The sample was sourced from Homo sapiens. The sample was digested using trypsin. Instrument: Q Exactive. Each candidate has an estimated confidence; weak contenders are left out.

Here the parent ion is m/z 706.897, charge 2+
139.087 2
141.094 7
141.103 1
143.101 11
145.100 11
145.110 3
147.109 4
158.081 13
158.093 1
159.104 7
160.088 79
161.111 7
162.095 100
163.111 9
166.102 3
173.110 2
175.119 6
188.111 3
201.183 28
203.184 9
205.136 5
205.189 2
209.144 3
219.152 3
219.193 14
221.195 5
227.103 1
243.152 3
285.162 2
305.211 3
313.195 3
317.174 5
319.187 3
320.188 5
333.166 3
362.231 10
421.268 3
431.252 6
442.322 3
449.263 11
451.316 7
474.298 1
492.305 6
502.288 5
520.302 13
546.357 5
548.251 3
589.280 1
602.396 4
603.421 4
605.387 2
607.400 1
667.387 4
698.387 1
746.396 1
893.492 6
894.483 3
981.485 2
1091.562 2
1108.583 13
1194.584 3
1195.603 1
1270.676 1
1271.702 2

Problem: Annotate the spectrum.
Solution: 451.316 (y1) | 667.387 (y3) | 893.492 (y5) | 362.231 (b1) | 449.263 (b2) | 520.302 (b3) | 746.396 (b5) | 431.252 (b2-H2O) | 502.288 (b3-H2O) | 421.268 (a2) | 492.305 (a3) | 698.387 (prec-NH3²⁺) | 305.211 (cleaved tag)

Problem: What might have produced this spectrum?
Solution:
1) (itraq8)-GSAPESEK(itraq8) (0.98)

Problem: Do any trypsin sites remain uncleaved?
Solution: Zero.